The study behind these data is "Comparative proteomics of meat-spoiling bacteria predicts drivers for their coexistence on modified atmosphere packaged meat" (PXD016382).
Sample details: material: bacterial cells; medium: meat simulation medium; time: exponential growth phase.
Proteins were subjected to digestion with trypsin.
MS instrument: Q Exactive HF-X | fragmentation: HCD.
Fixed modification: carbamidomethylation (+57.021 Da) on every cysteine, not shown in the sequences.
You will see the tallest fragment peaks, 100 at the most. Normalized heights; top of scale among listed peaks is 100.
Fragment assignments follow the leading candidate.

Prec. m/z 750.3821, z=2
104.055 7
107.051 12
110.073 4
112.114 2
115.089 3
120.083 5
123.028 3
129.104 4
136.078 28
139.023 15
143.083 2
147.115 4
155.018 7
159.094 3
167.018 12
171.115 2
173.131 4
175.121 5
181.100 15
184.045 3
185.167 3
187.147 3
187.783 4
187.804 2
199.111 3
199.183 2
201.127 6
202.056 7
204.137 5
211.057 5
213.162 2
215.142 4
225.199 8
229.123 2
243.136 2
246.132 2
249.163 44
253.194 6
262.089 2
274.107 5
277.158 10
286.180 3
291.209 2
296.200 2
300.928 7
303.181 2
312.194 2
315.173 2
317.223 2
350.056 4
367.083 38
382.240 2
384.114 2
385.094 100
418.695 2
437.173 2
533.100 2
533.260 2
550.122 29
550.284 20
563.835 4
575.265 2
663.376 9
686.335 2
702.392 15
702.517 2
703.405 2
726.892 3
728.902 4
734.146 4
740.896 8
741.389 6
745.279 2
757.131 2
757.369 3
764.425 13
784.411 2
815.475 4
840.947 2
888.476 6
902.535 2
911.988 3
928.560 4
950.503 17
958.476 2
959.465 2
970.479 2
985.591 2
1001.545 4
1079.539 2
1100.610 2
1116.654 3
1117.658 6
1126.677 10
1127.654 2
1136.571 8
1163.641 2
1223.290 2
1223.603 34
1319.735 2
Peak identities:
175.12,y1
550.28,y4
663.38,y5
764.43,y6
950.50,y7
1079.54,y8
1136.57,y9
1223.60,y10
277.16,b2
533.26,y4-NH3
249.16,a2
274.11,internal SGE
312.19,internal TLP
104.06,imm. M
120.08,imm. F
136.08,imm. Y
159.09,imm. W
Proposed sequence: YISGEWTLPFMR [99%]
Elemental formula: C71H102N16O18S
Mass error: +14.5 ppm
Bond coverage: 8 of 11
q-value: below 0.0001
Protein match: HAD family hydrolase (CKN69_09405, A0A7Z8CX83)
Observed mass: 1498.750 Da
Order not fixed by the main ion series: Y1-I2, P9-M11